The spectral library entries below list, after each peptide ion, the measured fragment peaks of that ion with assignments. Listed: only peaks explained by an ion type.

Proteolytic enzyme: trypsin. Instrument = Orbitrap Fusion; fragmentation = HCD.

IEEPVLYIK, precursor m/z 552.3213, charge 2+
<peaks>
    129.102: 197 = y1-H2O
    130.086: 91 = y1-NH3
    136.076: 116 = Imm-Y
    147.113: 218 = y1
    169.134: 139 = int PV-CO
    185.165: 38 = int VL-CO
    197.129: 312 = int PV
    213.160: 49 = int VL
    215.139: 1000 = a2
    231.097: 29 = int EE-CO
    241.083: 77 = int EE-H2O
    242.186: 33 = y2-H2O
    243.134: 842 = b2
    249.160: 87 = int LY-CO
    259.093: 122 = int EE
    260.197: 178 = y2
    277.155: 157 = int LY
    308.159: 32 = int EPV-H2O
    310.213: 326 = int PVL
    326.171: 31 = int EPV
    366.736: 106 = y6++
    372.177: 59 = b3
    376.223: 30 = int VLY
    423.260: 312 = y3
    439.255: 94 = int EPVL
    455.214: 43 = int EEPV
    473.276: 310 = int PVLY
    536.345: 354 = y4
    540.304: 30 = a5
    550.288: 54 = b5-H2O
    568.299: 46 = b5
    586.360: 72 = int PVLYI
    635.412: 75 = y5
    732.466: 555 = y6
    843.499: 169 = y7-H2O
    861.508: 324 = y7
    972.541: 59 = y8-H2O
    990.549: 238 = y8
</peaks>
P(correct): 0.99